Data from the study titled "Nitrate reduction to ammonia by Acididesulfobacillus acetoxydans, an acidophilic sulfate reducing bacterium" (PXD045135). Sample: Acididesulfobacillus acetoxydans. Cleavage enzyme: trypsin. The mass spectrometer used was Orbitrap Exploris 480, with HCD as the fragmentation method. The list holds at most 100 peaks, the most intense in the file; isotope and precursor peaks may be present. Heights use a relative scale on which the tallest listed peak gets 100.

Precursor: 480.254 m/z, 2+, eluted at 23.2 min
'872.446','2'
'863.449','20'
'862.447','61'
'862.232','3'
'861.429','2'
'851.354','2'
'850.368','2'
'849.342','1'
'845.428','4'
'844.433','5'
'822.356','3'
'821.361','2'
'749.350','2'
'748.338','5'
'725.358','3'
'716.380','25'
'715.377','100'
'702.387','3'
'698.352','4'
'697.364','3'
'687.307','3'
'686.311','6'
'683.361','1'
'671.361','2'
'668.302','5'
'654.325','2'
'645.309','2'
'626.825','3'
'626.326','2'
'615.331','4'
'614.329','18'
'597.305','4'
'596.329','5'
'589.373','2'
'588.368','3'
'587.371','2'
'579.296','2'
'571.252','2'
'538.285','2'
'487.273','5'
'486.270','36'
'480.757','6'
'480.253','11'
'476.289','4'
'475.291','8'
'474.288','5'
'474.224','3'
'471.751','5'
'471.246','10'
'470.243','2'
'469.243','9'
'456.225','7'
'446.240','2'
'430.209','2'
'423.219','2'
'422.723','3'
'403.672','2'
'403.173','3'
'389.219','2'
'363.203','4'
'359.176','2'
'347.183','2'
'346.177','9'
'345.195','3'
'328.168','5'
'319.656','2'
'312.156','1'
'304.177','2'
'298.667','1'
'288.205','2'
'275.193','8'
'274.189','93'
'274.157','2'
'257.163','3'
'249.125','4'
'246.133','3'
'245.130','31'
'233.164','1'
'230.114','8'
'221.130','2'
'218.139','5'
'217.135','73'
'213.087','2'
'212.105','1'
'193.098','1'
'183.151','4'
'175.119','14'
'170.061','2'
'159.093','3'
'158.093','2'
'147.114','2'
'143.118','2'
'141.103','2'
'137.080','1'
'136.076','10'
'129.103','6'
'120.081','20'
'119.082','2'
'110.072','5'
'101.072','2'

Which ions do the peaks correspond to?
175.119 = y1 +R; 274.189 = y2 +V; 389.219 = y3 +D; 486.270 = y4 +P; 614.329 = y5 +Q; 715.377 = y6 +T; 862.447 = y7 +F; 245.130 = b2 +PF; 346.177 = b3 +T; 158.093 = y1-NH3; 257.163 = y2-NH3; 469.243 = y4-NH3; 597.305 = y5-NH3; 697.364 = y6-H2O; 698.352 = y6-NH3; 844.433 = y7-H2O; 422.723 = y7-H2O^2; 328.168 = b3-H2O; 456.225 = b4-H2O; 668.302 = b6-H2O; 217.135 = a2; 471.246 = precursor-H2O^2; 480.253 = precursor^2; 212.105 = int TQ-H2O; 213.087 = int PD; 221.130 = int FT-CO; 230.114 = int TQ; 249.125 = int FT; 312.156 = int PDV; 101.072 = imm(Q); 120.081 = imm(F); 218.139 = a2 iso1; 246.133 = b2 iso1; 275.193 = y2 iso1; 347.183 = b3 iso1; 470.243 = y4-NH3 iso1; 471.751 = precursor-H2O^2 iso1; 480.757 = precursor^2 iso1; 487.273 = y4 iso1; 615.331 = y5 iso1; 716.380 = y6 iso1; 863.449 = y7 iso1

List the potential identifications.
- PFTQPDVR, 99%